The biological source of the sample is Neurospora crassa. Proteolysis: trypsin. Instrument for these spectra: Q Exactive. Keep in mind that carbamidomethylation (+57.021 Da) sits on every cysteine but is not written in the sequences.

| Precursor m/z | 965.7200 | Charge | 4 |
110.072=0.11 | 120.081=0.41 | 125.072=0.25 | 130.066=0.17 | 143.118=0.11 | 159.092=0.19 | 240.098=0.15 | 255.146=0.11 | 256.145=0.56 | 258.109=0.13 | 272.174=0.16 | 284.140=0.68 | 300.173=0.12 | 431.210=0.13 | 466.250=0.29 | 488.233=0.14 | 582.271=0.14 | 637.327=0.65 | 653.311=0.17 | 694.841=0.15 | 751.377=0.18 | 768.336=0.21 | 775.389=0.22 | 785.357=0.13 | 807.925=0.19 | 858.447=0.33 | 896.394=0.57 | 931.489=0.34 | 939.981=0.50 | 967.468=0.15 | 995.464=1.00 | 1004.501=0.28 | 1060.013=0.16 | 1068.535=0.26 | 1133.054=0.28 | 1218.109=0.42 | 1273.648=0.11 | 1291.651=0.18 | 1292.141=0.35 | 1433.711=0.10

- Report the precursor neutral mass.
  The neutral mass is 3858.851 Da, from (m/z − 1.00728) × 4.

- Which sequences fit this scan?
  LMEAHADQVPWFGLEQEYTLLDINDRPYGWPR, probability 99%

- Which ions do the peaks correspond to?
  110.07 -> immonium H; 120.08 -> immonium F; 159.09 -> immonium W; 240.10 -> internal EQ-H2O; 255.15 -> y2-NH3; 256.15 -> internal PW-CO; 258.11 -> internal EQ; 272.17 -> y2; 284.14 -> internal PW; 431.21 -> internal PWF; 466.25 -> y7^2+; 488.23 -> internal PWFG; 582.27 -> b5; 637.33 -> y10^2+; 653.31 -> b6; 694.84 -> y11^2+; 751.38 -> y12^2+; 768.34 -> b7; 775.39 -> y6; 807.93 -> y13^2+; 858.45 -> y14^2+; 896.39 -> b8; 931.49 -> y7; 939.98 -> y15^2+; 967.47 -> a9; 995.46 -> b9; 1004.50 -> y16^2+; 1060.01 -> y17-NH3^2+; 1068.54 -> y17^2+; 1133.05 -> y18^2+; 1218.11 -> y20^2+; 1273.65 -> y10; 1291.65 -> y21^2+

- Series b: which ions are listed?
  b5, b6, b7, b8 and b9.

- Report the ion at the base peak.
  The m/z 995.464 peak is b9, meaning the first 9 residues (LMEAHADQV), charge 1+.